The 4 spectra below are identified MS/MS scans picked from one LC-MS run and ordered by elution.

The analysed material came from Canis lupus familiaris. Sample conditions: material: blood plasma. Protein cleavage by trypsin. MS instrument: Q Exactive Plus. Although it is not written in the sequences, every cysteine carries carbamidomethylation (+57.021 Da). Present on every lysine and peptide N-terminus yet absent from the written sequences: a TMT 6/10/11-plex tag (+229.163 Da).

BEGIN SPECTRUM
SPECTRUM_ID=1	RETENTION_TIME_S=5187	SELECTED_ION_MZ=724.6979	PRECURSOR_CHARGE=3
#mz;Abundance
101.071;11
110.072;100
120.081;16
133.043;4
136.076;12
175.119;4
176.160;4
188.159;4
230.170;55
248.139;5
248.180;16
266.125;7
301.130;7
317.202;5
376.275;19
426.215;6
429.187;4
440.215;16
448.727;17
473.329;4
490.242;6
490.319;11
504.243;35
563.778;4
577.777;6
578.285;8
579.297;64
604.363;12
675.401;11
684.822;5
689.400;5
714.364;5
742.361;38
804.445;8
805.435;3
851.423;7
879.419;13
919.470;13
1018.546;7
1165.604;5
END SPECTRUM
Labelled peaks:
- 101.07: imm. Q
- 110.07: imm. H
- 120.08: imm. F
- 136.08: imm. Y
- 230.17: tag ion
- 266.13: internal-HQ
- 301.13: internal-YH
- 317.20: b1+
- 376.28: y1+
- 429.19: internal-YHQ
- 440.22: b5++
- 490.32: y2+
- 504.24: b6++
- 577.78: b7++
- 579.30: b3+
- 604.36: y3+
- 675.40: y4+
- 684.82: b9++
- 714.36: a4+
- 742.36: b4+
- 804.45: y5+
- 851.42: a5+
- 879.42: b5+
- 919.47: y6+
- 1018.55: y7+
- 1165.60: y8+
Ranking:
1. SFDYHQFVDEANNK: firm
Error: +1.4 ppm

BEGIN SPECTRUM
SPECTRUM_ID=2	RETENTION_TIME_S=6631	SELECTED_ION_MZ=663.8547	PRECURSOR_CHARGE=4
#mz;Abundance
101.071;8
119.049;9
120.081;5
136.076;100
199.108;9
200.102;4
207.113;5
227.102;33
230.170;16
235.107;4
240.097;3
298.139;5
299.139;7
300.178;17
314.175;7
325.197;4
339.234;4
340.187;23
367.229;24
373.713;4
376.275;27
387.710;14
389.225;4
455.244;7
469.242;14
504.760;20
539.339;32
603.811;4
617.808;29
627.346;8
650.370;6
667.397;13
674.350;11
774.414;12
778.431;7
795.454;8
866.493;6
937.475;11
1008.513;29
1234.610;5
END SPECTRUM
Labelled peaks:
- 101.07: imm. Q
- 120.08: imm. F
- 136.08: imm. Y
- 199.11: internal-PE-CO
- 200.10: internal-AQ
- 207.11: internal-YA-CO
- 227.10: internal-PE
- 230.17: tag ion
- 235.11: internal-YA
- 298.14: internal-APE
- 314.18: b3++
- 339.23: a1+
- 340.19: internal-PEL
- 367.23: b1+
- 376.28: y1+
- 387.71: b4++
- 469.24: b5++
- 504.76: b6++
- 539.34: y2+
- 617.81: b8++
- 627.35: b3+
- 650.37: y3-NH3+
- 667.40: y3+
- 674.35: b9++
- 774.41: b4+
- 778.43: y4-NH3+
- 795.45: y4+
- 866.49: y5+
- 937.48: b5+
- 1008.51: b6+
- 1234.61: b8+
Ranking:
1. HPYFYAPELLYYAQQYK: firm
Error: +2.5 ppm

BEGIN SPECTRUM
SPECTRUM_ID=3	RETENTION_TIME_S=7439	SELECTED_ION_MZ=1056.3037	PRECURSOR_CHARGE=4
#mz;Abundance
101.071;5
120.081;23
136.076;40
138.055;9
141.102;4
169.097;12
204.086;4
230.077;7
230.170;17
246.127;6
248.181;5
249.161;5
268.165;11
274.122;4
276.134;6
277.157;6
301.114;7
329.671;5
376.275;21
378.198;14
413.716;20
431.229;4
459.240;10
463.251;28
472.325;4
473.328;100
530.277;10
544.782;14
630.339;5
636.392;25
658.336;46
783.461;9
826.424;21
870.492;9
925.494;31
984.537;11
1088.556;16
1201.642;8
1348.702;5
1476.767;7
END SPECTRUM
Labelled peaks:
- 101.07: imm. Q
- 120.08: imm. F
- 136.08: imm. Y
- 141.10: internal-PA-CO
- 169.10: internal-PA
- 230.17: tag ion
- 246.13: internal-CL-CO
- 249.16: internal-YL-CO
- 268.17: internal-PAV
- 274.12: internal-CL
- 276.13: internal-FQ
- 277.16: internal-YL
- 376.28: y1+
- 431.23: internal-PAVY
- 459.24: b2+
- 473.33: y2+
- 530.28: b3+
- 630.34: a4+
- 636.39: y3+
- 658.34: b4+
- 783.46: y4+
- 826.42: b6+
- 870.49: y5+
- 925.49: b7+
- 984.54: y6+
- 1088.56: b8+
- 1201.64: b9+
- 1348.70: b10+
- 1476.77: b11+
Ranking:
1. NDAQPAVYLFQPSPDQLHTGSASVVCLLNSFYPK: good
Error: +5.8 ppm

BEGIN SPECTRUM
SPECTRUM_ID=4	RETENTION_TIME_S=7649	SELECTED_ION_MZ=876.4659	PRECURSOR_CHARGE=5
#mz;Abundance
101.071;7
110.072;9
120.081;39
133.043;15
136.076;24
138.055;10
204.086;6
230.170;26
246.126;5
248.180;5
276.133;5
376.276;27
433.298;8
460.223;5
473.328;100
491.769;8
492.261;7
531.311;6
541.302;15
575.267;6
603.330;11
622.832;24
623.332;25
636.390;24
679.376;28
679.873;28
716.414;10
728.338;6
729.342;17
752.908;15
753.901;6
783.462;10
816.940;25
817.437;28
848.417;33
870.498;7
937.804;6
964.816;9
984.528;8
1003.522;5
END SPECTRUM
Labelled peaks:
- 101.07: imm. Q
- 110.07: imm. H
- 120.08: imm. F
- 133.04: imm. C(cam)
- 136.08: imm. Y
- 230.17: tag ion
- 276.13: internal-FQ
- 376.28: y1+
- 460.22: internal-FQPS
- 473.33: y2+
- 491.77: b7++
- 541.30: b8++
- 622.83: b9++
- 623.33: b9++ M+1
- 636.39: y3+
- 679.38: b10++
- 679.87: b10++ M+1
- 752.91: b11++
- 783.46: y4+
- 816.94: b12++
- 817.44: b12++ M+1
- 870.50: y5+
- 984.53: y6+
- 1003.52: b26+++
Ranking:
1. RNDAQPAVYLFQPSPDQLHTGSASVVCLLNSFYPK: good
Error: +7.1 ppm